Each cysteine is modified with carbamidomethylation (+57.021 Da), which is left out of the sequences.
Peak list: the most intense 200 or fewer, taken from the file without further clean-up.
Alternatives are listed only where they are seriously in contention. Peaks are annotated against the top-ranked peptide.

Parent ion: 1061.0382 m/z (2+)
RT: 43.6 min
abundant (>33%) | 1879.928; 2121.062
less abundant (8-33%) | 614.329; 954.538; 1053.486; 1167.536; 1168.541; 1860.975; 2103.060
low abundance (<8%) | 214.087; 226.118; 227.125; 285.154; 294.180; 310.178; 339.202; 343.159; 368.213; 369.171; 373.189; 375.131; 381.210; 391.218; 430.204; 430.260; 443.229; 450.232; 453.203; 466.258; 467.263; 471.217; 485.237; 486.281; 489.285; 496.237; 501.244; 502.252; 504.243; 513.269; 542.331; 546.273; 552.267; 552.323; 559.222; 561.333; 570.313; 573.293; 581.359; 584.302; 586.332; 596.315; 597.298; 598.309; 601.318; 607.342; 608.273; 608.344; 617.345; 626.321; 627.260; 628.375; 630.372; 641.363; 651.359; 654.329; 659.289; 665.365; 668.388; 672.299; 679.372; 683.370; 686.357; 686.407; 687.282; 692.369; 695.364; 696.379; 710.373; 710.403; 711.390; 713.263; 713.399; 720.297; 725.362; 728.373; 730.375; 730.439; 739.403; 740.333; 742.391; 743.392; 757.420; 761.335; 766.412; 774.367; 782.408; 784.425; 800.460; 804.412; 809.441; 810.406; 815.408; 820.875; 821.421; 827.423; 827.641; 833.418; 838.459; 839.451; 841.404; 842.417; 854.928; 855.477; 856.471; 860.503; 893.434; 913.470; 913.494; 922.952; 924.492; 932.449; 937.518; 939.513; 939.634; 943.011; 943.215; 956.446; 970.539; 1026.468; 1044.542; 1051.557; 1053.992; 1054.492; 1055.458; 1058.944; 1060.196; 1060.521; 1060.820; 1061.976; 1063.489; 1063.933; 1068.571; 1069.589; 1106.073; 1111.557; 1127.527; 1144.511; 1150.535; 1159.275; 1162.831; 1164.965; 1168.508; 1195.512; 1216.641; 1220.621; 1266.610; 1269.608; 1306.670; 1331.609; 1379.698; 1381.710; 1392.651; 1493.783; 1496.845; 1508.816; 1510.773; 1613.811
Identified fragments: 310.178 y2 +YK | 496.237 y4 +EG | 710.373 y6 +TL | 841.404 y7 +M | 956.446 y8 +D | 1053.486 y9 +P | 1167.536 y10 +N | 1266.610 y11 +V | 1379.698 y12 +L | 1879.928 y16 | 339.202 b3 +QIP | 467.263 b4 +Q | 614.329 b5 +F | 742.391 b6 +Q | 855.477 b7 +L | 954.538 b8 +V | 1068.571 b9 +N | 692.369 y6-18 | 450.232 b4-17 | 596.315 b5-18 | 597.298 b5-17 | 725.362 b6-17 | 838.459 b7-17 | 937.518 b8-17 | 1051.557 b9-17 | 586.332 a5 | 2121.062 parent | 226.118 internal PQ | 373.189 internal PQF | 501.244 internal PQFQ | 713.399 internal PQFQLV | 1054.492 y9 M+1 | 1168.541 y10 M+1
Matches:
#1 QIPQFQLVNPDMTLEGYK (very strong, 99%)
Mods: none
Chemical formula: C96H149N23O29S
Error: +0.3 ppm
Backbone bonds with an ion: 13 of 17
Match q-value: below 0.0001
From protein: Heme A synthase (ctaA, B8H551)
Order not fixed by the main ion series: Q1-I2, T13-L14, E15-G16, Y17-K18

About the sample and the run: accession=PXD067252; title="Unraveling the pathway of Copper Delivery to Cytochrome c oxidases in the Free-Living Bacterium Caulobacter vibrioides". This sample is of Caulobacter vibrioides NA1000 origin. The protease here was trypsin. What were the spectra measured on? timsTOF Pro.